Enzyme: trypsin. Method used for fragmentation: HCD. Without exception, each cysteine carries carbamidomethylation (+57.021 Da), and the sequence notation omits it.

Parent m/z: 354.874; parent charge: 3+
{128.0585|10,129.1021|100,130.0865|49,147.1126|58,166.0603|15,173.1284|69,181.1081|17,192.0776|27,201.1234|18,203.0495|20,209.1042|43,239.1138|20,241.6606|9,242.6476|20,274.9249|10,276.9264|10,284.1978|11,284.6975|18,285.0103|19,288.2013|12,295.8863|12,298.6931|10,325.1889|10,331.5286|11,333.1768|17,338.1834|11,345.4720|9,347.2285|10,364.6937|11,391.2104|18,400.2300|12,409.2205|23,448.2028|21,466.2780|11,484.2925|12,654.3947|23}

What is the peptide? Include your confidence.
AHSLAVHTVK, firm

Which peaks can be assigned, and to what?
129.10 is y1-H2O, 147.11 is y1, 130.09 is y1-NH3, 209.10 is b2, 654.39 is y6, 409.22 is b4, 242.65 is y4++, 391.21 is b4-H2O, 181.11 is a2, 484.29 is y4, 284.20 is internal LAV, 466.28 is y4-H2O, 338.18 is internal HSL, 347.23 is y3

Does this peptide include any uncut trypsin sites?
Count: 0.

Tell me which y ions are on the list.
y1, y3, y4 and y6.

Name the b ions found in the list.
b2 and b4.